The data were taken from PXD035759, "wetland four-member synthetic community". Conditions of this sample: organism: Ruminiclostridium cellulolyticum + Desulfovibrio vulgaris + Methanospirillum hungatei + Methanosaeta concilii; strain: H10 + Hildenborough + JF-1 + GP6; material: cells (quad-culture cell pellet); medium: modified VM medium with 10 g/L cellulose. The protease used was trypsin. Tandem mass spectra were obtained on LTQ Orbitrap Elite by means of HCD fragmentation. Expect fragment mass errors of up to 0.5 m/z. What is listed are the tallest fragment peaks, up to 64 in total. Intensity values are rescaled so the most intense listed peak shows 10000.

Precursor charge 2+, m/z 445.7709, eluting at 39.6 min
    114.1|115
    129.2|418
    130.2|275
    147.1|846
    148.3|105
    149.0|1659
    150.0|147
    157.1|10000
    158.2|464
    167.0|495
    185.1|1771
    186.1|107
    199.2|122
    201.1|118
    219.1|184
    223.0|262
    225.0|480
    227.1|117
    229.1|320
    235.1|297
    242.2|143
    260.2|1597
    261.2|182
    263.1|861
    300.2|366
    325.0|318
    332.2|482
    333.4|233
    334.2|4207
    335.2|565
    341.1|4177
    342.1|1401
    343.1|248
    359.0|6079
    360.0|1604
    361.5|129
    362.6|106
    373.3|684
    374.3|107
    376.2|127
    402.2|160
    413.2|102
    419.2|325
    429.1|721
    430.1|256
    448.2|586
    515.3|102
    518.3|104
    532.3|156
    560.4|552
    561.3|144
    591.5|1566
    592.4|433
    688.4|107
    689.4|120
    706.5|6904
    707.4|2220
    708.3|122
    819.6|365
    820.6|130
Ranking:
1. ALDFALIK 0.25
2. AIDFALLK 0.25
3. AIDFALIK 0.25
4. ALDFALLK 0.15
These differ only by I and L, which have the same mass.
Neutral mass: 889.527 Da
Peak annotations, assuming the first: 129.2 (y1-H2O), 147.1 (y1), 157.1 (a2), 167.0 (b2-H2O), 185.1 (b2), 260.2 (y2), 300.2 (b3), 373.3 (y3), 374.3 (y3 isotope), 419.2 (a4), 591.5 (y5), 592.4 (y5 isotope), 706.5 (y6), 707.4 (y6 isotope), 819.6 (y7), 820.6 (y7 isotope)